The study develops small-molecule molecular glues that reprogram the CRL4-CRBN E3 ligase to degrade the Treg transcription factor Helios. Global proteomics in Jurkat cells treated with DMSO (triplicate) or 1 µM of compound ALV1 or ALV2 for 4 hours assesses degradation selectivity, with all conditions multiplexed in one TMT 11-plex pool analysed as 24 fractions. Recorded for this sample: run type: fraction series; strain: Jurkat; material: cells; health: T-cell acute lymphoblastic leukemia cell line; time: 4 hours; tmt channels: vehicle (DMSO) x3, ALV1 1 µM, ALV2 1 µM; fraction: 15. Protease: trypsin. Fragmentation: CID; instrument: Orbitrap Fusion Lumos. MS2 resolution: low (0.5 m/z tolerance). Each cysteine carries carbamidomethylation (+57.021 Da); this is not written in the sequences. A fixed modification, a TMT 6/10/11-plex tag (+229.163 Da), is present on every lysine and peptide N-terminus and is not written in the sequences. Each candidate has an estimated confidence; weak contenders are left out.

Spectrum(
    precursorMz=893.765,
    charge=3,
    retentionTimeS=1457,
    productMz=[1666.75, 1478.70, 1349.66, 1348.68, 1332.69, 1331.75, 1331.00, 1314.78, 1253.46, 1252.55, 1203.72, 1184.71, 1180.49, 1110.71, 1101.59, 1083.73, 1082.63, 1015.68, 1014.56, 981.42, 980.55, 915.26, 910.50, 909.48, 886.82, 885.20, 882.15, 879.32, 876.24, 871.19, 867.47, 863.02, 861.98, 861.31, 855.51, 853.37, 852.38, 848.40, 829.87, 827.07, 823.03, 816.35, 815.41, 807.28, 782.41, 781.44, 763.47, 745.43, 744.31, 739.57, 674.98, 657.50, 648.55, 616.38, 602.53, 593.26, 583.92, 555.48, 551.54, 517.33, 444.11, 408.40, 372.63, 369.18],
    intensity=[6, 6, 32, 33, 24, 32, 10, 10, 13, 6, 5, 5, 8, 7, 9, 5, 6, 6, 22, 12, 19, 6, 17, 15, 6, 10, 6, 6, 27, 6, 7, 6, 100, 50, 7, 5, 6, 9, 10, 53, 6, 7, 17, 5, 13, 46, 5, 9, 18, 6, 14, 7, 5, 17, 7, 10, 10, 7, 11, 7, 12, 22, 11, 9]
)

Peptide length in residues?
It has 25 residues.

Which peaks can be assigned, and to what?
y3 +GHR: 369.18
y7: 781.44
y8 +A: 852.38
y9 +G: 909.48
y10 +A: 980.55
y12 +AE: 1180.49
y14 +PA: 1348.68
y14++: 674.98
y15++ +E: 739.57
b3 +SAE: 517.33
b4 +V: 616.38
b5 +Q: 744.31
b6 +A: 815.41
b6++: 408.40
b8 +AQ: 1014.56
b9 +S: 1101.59
b9++: 551.54
b11 +TE: 1331.75
b24++: 1253.46
y7-H2O: 763.47
b11-NH3: 1314.78
b5 iso1: 745.43
y7 iso1: 782.41
b6 iso1: 816.35
y10 iso1: 981.42
b8 iso1: 1015.68
b11 iso1: 1332.69
y14 iso1: 1349.66

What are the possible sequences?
{"SAEVQAAQSTEPAAEAGAPEGEGHR": "99%"}

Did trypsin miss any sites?
Missed sites: 0.

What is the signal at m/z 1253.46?
For m/z 1253.46, the assignment is b24++: the first 24 residues (SAEVQAAQSTEPAAEAGAPEGEGH), charge 2+.

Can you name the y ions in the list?
y3, y7, y8, y9, y10, y12, y14 and y15.